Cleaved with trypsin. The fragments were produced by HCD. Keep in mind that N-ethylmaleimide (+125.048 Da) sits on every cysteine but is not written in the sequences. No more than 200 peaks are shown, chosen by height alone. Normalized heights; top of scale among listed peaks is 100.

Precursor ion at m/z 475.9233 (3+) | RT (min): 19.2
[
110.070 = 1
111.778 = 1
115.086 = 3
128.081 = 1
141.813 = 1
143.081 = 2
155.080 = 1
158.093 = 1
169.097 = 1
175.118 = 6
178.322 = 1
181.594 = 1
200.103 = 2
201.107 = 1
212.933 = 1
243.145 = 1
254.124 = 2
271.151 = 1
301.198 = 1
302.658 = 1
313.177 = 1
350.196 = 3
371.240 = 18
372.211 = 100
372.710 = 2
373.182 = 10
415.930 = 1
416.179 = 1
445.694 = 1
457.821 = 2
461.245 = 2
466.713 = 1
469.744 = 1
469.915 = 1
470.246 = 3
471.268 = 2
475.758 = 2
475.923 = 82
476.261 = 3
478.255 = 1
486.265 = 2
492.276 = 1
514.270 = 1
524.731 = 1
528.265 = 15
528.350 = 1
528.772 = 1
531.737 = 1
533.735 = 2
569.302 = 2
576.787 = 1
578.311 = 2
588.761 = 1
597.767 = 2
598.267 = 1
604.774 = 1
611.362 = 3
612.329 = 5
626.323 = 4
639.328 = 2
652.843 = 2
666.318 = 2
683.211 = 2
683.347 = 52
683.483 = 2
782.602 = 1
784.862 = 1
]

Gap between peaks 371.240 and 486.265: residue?
The match is aspartate (D): gap 115.025, residue mass 115.027.

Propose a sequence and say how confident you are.
1. NRVTPDTRDPVR | confident

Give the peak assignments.
158.093 y1-NH3 | 175.118 y1 | 254.124 b2-NH3 | 271.151 b2 | 313.177 y5-NH3^2 | 371.240 y3 | 372.211 y6^2 | 372.710 y6^2 isotope | 373.182 int DTR | 469.744 y8-NH3^2 | 469.915 parent-H2O^3 | 470.246 parent-NH3^3 | 471.268 b4 | 475.923 parent^3 | 476.261 parent^3 isotope | 478.255 y8^2 | 486.265 y4 | 528.265 b9^2 | 528.772 b9^2 isotope | 569.302 y10-H2O^2 | 576.787 b10^2 | 578.311 y10^2 | 626.323 b11^2 | 666.318 b6-NH3 | 683.347 b6

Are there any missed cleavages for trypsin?
2 missed, following R2 and R8.

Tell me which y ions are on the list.
y1, y3, y4, y6, y8 and y10.

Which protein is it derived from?
4-hydroxy-3-methoxy-5-polyprenylbenzoate decarboxylase (COQ4, A0A061ALA6, Rhodotorula toruloides), residues 152 to 163 (not unique: other genes encoding it, 1).